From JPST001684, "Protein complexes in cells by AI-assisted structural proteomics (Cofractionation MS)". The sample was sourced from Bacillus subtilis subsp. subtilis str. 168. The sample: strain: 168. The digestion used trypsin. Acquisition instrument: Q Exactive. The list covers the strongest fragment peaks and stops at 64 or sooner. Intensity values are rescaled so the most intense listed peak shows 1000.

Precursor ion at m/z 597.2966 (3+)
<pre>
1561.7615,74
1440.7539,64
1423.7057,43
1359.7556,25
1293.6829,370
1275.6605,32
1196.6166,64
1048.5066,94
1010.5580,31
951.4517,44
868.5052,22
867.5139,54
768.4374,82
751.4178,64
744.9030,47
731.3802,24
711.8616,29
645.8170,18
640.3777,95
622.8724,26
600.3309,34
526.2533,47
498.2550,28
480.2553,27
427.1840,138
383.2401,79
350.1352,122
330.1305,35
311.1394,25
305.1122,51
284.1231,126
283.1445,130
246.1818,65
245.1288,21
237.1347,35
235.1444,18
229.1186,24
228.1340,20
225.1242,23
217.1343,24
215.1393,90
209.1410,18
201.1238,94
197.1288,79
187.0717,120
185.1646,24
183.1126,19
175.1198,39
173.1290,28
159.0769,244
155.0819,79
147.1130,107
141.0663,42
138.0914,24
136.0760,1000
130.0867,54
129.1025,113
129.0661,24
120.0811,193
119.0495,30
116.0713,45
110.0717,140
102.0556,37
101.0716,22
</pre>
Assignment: DAYFPGEE(+14.02)VQGTVHVK
P(correct): 80%
Alternatives: DAYFPGE(+14.02)EVQGTVHVK (10%)
Same sequence; the site is what is uncertain.
Protein's organism: Bacillus subtilis
Neutral mass: 1788.868 Da
Peaks accounted for, taking the likeliest candidate:
<pre>
1561.7615,74 [n/a]
1440.7539,64 [y(13)]
1423.7057,43 [n/a]
1359.7556,25 [n/a]
1293.6829,370 [y(12)]
1275.6605,32 [y(12)-H2O]
1196.6166,64 [n/a]
1048.5066,94 [n/a]
1010.5580,31 [y(9)]
951.4517,44 [n/a]
868.5052,22 [n/a]
867.5139,54 [y(8)]
768.4374,82 [y(7)]
751.4178,64 [y(7)-NH3]
744.9030,47 [n/a]
731.3802,24 [n/a]
711.8616,29 [n/a]
645.8170,18 [n/a]
640.3777,95 [y(6)]
622.8724,26 [n/a]
600.3309,34 [n/a]
526.2533,47 [internal PGEE(+14.02)V]
498.2550,28 [n/a]
480.2553,27 [n/a]
427.1840,138 [internal PGEE(+14.02)]
383.2401,79 [y(3)]
350.1352,122 [b(3)]
330.1305,35 [internal GEE(+14.02)]
311.1394,25 [internal YF]
305.1122,51 [n/a]
284.1231,126 [internal PGE]
283.1445,130 [internal YF-CO]
246.1818,65 [y(2)]
245.1288,21 [internal FP]
237.1347,35 [internal VH]
235.1444,18 [n/a]
229.1186,24 [n/a]
228.1340,20 [internal VQ]
225.1242,23 [n/a]
217.1343,24 [internal FP-CO]
215.1393,90 [n/a]
209.1410,18 [internal VH-CO]
201.1238,94 [internal TV]
197.1288,79 [n/a]
187.0717,120 [b(2)]
185.1646,24 [n/a]
183.1126,19 [internal TV-H2O]
175.1198,39 [n/a]
173.1290,28 [internal TV-CO]
159.0769,244 [a(2)]
155.0819,79 [internal PG]
147.1130,107 [y(1)]
141.0663,42 [n/a]
138.0914,24 [n/a]
136.0760,1000 [immonium Y]
130.0867,54 [y(1)-NH3]
129.1025,113 [y(1)-H2O]
129.0661,24 [n/a]
120.0811,193 [immonium F]
119.0495,30 [n/a]
116.0713,45 [n/a]
110.0717,140 [immonium H]
102.0556,37 [immonium E]
101.0716,22 [immonium Q]
</pre>